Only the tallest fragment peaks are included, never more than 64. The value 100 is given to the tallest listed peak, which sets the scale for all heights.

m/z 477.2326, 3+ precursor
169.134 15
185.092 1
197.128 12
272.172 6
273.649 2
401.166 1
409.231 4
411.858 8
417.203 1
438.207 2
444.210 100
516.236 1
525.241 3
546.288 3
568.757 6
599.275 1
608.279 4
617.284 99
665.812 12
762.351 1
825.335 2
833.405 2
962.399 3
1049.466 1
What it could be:
1) VPPSSEASEHHPR - 99%
Modifications: none; Chemical formula: C60H92N20O21; Mass error: +1.0 ppm; Explained intensity: 96%; Backbone bonds with an ion: 8 of 12; Measured neutral mass: 1428.676 Da
Peak identities:
169.134 15 a2
185.092 1 int PS
197.128 12 b2
272.172 6 y2
273.649 2 y4^2
401.166 1 int PSSE
409.231 4 y3
411.858 8 y11^3
417.203 1 y7^2
438.207 2 ?
444.210 100 y12^3
516.236 1 y9-18^2
525.241 3 y9^2
546.288 3 y4
568.757 6 y10^2
599.275 1 ?
608.279 4 y11-18^2
617.284 99 y11^2
665.812 12 y12^2
762.351 1 ?
825.335 2 ?
833.405 2 y7
962.399 3 ?
1049.466 1 y9

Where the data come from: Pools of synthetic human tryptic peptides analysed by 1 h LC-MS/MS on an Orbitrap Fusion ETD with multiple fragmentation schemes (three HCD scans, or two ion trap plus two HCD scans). Sample details: run type: standard. Peptide fragmentation: HCD. The peptides are synthetic standards.